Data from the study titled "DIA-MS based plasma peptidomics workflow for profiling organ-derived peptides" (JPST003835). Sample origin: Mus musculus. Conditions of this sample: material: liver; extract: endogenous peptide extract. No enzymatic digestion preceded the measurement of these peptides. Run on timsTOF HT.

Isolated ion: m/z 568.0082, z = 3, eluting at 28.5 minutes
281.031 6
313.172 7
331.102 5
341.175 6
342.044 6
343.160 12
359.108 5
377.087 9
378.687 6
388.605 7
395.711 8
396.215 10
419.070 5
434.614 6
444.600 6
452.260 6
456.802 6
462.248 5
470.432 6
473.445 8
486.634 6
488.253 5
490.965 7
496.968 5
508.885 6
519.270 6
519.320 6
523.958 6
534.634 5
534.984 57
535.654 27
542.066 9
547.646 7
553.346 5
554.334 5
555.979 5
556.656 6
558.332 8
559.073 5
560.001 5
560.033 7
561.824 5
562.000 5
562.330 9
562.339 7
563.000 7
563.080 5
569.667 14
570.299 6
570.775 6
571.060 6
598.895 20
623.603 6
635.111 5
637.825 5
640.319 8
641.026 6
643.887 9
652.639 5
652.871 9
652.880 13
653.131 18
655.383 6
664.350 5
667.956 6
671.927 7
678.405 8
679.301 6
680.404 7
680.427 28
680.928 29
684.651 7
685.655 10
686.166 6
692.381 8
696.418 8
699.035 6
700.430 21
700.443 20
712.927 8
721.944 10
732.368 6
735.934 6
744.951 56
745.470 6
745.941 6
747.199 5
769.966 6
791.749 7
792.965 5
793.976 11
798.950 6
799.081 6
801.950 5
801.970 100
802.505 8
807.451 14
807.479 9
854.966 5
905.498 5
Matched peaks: 700.430: y6+, 456.802: y8++, 598.895: y10++, 680.427: y11++, 744.951: y12++, 496.968: y12+++, 801.970: y13++, 534.984: y13+++, 343.160: b3+, 395.711: b6++, 452.260: b7++, 558.332: b9++, 735.934: y12-H2O++, 792.965: y13-H2O++, 712.927: b12-NH3++, 562.000: parent-H2O+++, 562.330: parent-NH3+++, 562.339: parent-H2O+++ 13C, 680.928: y11++ 13C
Peptide matches:
1) VNEYKRIVLLRGLE - very strong, 99%
PTMs: none
Theoretical neutral mass: 1700.9937 Da
Bond coverage: 8 of 13
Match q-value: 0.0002